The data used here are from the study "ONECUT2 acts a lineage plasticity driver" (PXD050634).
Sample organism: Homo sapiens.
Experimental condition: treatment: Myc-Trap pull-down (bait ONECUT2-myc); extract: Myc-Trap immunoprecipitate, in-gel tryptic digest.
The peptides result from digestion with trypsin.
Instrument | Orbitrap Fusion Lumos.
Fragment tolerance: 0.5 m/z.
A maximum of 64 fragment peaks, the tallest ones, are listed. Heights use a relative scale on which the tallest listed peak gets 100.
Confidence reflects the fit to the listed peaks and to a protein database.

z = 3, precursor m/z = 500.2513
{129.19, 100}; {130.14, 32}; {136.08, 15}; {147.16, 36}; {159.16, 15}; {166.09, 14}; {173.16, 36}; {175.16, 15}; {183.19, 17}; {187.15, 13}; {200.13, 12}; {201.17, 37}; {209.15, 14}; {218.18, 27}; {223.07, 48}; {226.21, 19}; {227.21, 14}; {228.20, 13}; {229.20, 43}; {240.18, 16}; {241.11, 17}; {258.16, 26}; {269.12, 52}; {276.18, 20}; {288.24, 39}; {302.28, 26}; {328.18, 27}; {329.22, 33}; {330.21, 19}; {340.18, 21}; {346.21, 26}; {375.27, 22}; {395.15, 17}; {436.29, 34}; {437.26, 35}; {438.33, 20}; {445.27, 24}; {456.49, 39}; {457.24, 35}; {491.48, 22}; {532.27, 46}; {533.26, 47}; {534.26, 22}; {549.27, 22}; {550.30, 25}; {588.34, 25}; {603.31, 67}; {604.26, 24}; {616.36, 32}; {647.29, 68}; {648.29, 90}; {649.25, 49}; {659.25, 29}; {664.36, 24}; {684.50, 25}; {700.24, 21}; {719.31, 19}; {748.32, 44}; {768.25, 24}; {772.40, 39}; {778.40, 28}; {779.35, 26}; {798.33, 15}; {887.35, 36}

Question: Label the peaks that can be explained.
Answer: 147.16 is y1, 276.18 is y2, 375.27 is y3, 603.31 is y5, 302.28 is y5²⁺, 684.50 is y12²⁺, 269.12 is b2, 340.18 is b3, 768.25 is b7, 129.19 is y1-H2O, 258.16 is y2-H2O, 241.11 is a2, 604.26 is y5 M+1

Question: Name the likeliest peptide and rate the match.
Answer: MHAADLEKPMVEK
How sure: very strong
Lower-ranked matches: nothing close

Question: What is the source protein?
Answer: Protein PMS2CL (PMS2CL, Q68D20), residues 1 to 13; the same sequence is also encoded elsewhere (other genes: 1).

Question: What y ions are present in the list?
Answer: y1, y2, y3, y5 and y12.

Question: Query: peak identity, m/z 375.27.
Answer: m/z 375.27 represents y3, namely the last 3 residues (VEK), charge 1+.